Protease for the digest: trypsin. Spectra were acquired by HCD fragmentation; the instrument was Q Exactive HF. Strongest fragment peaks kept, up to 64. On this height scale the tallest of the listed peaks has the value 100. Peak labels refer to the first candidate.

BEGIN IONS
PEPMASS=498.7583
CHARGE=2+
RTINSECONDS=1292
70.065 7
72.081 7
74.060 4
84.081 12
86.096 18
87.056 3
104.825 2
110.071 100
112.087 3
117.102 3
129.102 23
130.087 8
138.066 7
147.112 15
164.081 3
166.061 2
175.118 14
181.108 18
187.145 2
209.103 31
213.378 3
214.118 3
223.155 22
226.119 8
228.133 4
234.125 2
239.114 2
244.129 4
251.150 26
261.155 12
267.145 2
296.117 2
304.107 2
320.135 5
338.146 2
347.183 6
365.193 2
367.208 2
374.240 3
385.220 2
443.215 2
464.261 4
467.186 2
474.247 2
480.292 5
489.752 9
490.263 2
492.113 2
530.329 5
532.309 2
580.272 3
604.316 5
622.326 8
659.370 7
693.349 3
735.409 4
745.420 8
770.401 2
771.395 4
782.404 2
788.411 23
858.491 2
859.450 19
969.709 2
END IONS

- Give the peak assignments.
  175.12 [y1], 530.33 [y4], 659.37 [y5], 788.41 [y6], 859.45 [y7], 209.10 [b2], 338.15 [b3], 467.19 [b4], 580.27 [b5], 693.35 [b6], 347.18 [b6^2+], 770.40 [y6-H2O], 771.40 [y6-NH3], 320.14 [b3-H2O], 181.11 [a2], 489.75 [precursor-H2O^2+], 443.22 [int(AEEL)], 86.10 [imm(L/I)], 110.07 [imm(H)], 112.09 [imm(R-NH3)]

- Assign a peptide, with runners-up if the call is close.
  HAEELIER (prob. 99%)
Probable second peptide in the scan: HLNVSALNK [z=2] - 147.11 [y1], 251.15 [b2], 261.16 [y2], 365.19 [b3], 374.24 [y3], 464.26 [b4], 532.31 [y5], 622.33 [b6], 735.41 [b7], 745.42 [y7]